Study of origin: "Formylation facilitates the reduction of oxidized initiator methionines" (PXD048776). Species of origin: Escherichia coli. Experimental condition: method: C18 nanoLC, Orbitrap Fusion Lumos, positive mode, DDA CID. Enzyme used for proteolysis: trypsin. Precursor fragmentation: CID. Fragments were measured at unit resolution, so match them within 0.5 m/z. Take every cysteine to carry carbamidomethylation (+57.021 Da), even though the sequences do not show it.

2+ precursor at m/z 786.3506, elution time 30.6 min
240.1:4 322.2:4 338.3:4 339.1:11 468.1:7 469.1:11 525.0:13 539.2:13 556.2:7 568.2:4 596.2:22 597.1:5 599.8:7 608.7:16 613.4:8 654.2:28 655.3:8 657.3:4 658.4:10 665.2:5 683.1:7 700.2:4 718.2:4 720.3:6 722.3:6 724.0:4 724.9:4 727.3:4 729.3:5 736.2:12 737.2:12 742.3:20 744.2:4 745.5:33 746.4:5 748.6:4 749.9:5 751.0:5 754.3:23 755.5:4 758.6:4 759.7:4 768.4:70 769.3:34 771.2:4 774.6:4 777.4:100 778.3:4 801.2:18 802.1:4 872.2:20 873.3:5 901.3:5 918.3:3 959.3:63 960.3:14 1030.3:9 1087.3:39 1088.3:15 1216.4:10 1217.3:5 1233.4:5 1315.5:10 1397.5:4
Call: QQVEGASAM[Oxidation]GQM[Oxidation]FR
Match probability: 0.99
Monoisotopic mass: 1570.6868 Da
Share of listed intensity explained: 64%
Bonds covered: 13 of 13
Protein match: Protein YdgA (ydgA, P77804)
Organism: Escherichia coli
Neutral mass: 1570.687 Da
Order not shown by the fragments: none
Fragment matches:
mz,ion
240.1,b2-NH3
322.2,y2
339.1,b3-NH3
468.1,b4-NH3
469.1,y3
525.0,b5-NH3
596.2,b6-NH3
597.1,y4
608.7,y11^2
613.4,b6
654.2,y5
655.3,y5 M+1
658.4,y12^2
683.1,b7-NH3
700.2,b7
722.3,y13^2
754.3,b8-NH3
755.5,b8-NH3 M+1
771.2,b8
777.4,p-H2O^2
801.2,y6
802.1,y6 M+1
872.2,y7
873.3,y7 M+1
901.3,b9-NH3
918.3,b9
959.3,y8
960.3,y8 M+1
1030.3,y9
1087.3,y10
1088.3,y10 M+1
1216.4,y11
1217.3,y11 M+1
1233.4,b12-NH3
1315.5,y12
1397.5,b13